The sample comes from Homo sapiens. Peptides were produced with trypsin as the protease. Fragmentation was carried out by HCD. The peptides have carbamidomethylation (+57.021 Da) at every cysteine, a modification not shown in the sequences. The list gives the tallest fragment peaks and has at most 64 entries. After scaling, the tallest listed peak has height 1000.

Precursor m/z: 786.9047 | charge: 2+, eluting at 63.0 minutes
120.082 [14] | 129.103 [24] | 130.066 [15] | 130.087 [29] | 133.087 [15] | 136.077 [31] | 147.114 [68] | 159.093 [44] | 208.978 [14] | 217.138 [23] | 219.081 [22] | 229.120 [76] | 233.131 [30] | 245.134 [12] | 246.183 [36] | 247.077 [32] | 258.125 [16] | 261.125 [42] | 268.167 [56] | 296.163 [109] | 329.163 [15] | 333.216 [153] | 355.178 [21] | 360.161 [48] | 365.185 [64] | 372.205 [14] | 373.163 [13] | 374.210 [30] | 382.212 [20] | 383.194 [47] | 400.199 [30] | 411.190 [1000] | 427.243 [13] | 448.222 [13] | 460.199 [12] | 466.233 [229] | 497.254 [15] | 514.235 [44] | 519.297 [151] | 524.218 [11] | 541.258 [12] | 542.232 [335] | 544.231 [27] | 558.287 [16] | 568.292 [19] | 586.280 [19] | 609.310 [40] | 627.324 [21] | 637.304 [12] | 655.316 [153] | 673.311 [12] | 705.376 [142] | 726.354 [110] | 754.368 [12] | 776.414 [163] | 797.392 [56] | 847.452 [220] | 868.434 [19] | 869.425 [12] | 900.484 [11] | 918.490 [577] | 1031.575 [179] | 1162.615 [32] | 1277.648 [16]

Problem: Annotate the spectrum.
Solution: y1-H2O 129.103; y1-NH3 130.087; y1 147.114; imm(W) 159.093; internal-MI-CO 217.138; internal-DM-CO 219.081; internal-ID 229.120; internal-MI 245.134; y2 246.183; internal-DM 247.077; internal-AW 258.125; a3 268.167; b3 296.163; internal-AAW 329.163; y3 333.216; internal-IDM 360.161; a4 383.194; internal-AAAW 400.199; b4 411.190; internal-WWS 460.199; a5 514.235; y4 519.297; b5-H2O 524.218; b5 542.232; a6 627.324; b6-H2O 637.304; b6 655.316; y5 705.376; b7 726.354; y6 776.414; b8 797.392; y7 847.452; b9 868.434; y8-H2O 900.484; y8 918.490; y9 1031.575; y10 1162.615; y11 1277.648

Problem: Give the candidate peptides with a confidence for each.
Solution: [Gln->pyro-Glu]-QAIDMIAAAWWSVK (0.99)